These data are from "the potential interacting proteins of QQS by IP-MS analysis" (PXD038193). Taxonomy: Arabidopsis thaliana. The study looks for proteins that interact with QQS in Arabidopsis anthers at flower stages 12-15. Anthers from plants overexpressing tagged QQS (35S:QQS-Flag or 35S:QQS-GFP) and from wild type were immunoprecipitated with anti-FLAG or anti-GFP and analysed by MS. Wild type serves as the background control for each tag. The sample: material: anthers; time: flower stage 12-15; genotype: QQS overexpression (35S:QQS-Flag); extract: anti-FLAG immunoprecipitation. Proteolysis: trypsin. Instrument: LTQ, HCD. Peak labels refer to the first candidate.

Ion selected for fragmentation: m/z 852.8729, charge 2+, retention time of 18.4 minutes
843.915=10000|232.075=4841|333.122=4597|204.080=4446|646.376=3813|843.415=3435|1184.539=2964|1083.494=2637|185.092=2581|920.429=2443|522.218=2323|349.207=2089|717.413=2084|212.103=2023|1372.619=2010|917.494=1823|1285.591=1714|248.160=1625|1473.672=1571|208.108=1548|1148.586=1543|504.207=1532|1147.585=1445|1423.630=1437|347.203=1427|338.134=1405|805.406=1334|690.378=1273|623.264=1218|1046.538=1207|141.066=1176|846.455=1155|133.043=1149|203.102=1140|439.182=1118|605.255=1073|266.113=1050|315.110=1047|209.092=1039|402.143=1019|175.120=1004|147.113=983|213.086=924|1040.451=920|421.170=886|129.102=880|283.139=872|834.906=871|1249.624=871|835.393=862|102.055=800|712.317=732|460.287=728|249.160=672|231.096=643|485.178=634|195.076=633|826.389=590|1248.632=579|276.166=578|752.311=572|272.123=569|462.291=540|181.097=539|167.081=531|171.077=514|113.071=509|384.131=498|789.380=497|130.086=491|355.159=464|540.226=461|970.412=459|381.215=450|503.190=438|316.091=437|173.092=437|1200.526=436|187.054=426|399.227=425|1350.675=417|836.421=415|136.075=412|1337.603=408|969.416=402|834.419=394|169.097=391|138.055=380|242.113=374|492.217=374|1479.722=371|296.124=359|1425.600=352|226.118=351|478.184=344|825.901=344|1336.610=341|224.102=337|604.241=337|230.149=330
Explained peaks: 175.120 = y(1), 276.166 = y(2), 347.203 = y(3), 460.287 = y(4), 690.378 = y(6), 805.406 = y(7), 920.429 = y(8), 1083.494 = y(9), 1184.539 = y(10), 1285.591 = y(11), 1372.619 = y(12), 1473.672 = y(13), 232.075 = b(2), 333.122 = b(3), 315.110 = b(3)-H2O, 402.143 = b(4)-H2O, 503.190 = b(5)-H2O, 604.241 = b(6)-H2O, 133.043 = a(1), 204.080 = a(2), 102.055 = immonium E, 136.075 = immonium Y
Proposed peptide: C[Carbamidomethyl]ATSTTYDDTEIATR
How sure: 0.99
Runners-up: none
Mods: carbamidomethylation on C1
Calculated mass: 1703.7308 Da
Precursor error: +0.2 ppm
Bonds covered: 12 of 14
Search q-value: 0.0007
Observed mass: 1703.731 Da
Order not fixed by the main ion series: C1-A2, T10-E11